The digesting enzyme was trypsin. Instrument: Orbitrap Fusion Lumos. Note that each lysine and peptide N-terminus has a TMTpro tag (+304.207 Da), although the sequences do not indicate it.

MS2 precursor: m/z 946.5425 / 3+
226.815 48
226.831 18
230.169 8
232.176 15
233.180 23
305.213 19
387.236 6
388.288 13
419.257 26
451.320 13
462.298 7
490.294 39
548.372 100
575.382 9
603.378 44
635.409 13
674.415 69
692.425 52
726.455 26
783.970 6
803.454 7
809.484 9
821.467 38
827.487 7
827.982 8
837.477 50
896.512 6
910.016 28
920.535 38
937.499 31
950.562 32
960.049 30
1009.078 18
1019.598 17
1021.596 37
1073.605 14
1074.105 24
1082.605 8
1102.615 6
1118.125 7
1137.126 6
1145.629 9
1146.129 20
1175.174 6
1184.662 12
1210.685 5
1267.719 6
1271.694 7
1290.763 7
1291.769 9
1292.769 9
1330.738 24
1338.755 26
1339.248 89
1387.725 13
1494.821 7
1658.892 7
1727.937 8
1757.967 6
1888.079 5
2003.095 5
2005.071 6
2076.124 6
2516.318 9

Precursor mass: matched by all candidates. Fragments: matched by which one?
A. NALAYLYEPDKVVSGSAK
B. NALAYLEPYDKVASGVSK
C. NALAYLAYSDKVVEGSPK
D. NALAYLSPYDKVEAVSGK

Option C. Looking at matched b and y ions, we get 10 for A, 10 for B, 26 for C and 10 for D.

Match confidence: 99%
Fragment assignments: cleaved tag 305.213; b(1)+ 419.257; y(1)+ 451.320; a(2)+ 462.298; b(2)+ 490.294; y(2)+ 548.372; a(3)+ 575.382; b(3)+ 603.378; y(3)+ 635.409; b(4)+ 674.415; y(4)+ 692.425; y(8)++ 726.455; y(9)++ 783.970; y(5)-H2O+ 803.454; a(5)+ 809.484; y(5)+ 821.467; y(10)++ 827.487; y(10)++ isotope 827.982; b(5)+ 837.477; b(11)++ 910.016; y(6)+ 920.535; b(6)+ 950.562; b(13)++ 1009.078; y(7)+ 1019.598; b(7)+ 1021.596; b(14)++ 1073.605; y(14)-NH3++ 1074.105; y(14)++ 1082.605; y(15)++ 1118.125; b(16)-NH3++ 1137.126; b(16)++ 1145.629; b(16)++ isotope 1146.129; b(8)+ 1184.662; b(9)+ 1271.694; y(12)+ 1888.079